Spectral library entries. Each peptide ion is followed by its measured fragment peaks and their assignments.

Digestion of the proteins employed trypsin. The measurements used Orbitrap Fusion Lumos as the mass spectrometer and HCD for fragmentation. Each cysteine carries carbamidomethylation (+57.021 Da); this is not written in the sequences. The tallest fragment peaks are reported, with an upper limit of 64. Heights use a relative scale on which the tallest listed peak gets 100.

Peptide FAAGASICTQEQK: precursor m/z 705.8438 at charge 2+
110.0716 5
120.0817 51 imm(F)
124.0043 3
129.0665 4
129.1022 12 y1-H2O
130.0864 3 y1-NH3
136.0761 11
143.1184 9
147.1132 11 y1
155.0836 4
159.0780 4
171.0777 6
171.1147 5
173.1290 4
178.0538 14
180.0487 4
191.1196 48 a2
193.0980 6
200.1035 11 int(AAG)
217.1323 5
219.1143 57 b2
235.6361 5
237.1250 11
245.1301 8
258.1470 9 y2-NH3
265.1199 5
269.1263 4
271.1408 6 int(AAGA)
275.1738 8 y2
276.1353 5
283.0910 4
290.1531 9 b3
319.1798 6 a4
336.2058 5
347.1706 6 b4
364.2004 100
386.2054 8 y3-H2O
404.2170 7 y3
416.1956 6
435.2744 7
463.2695 54
532.2685 6 y4
616.3043 6 y5-NH3
633.3246 14 y5
642.3302 12
719.3093 6
776.3334 5 y6-NH3
777.3566 9
793.3545 31 y6
794.3582 31 y6 isotope
906.4470 12 y7
907.4412 27
993.4773 18 y8
994.4802 39
1065.5096 16
1104.5297 8
1120.5420 6
1121.5463 10 y10
1122.5359 34
1134.5255 7
1192.5867 8 y11
1193.5696 29
1264.5953 5 b12
1355.7994 4
Estimated probability: 0.99